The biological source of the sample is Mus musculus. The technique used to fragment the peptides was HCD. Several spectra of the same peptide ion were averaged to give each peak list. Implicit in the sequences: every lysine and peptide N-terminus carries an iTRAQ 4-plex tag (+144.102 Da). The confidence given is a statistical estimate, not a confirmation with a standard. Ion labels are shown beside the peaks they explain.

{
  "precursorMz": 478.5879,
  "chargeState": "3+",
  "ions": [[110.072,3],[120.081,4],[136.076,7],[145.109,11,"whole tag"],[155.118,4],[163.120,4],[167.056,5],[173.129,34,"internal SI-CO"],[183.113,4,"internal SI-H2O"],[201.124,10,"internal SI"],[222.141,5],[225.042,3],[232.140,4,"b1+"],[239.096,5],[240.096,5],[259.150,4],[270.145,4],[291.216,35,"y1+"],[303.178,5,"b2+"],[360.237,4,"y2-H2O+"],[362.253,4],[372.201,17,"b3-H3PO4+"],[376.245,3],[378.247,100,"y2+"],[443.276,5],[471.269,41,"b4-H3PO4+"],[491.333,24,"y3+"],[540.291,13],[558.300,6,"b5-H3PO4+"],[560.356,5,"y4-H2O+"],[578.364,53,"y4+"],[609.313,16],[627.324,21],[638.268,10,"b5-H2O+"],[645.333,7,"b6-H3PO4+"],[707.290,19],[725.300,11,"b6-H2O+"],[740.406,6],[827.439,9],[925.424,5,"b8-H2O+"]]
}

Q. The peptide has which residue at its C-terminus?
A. Lysine [K].

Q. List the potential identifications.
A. SAS[Phospho]VSSISLSK, probability 98%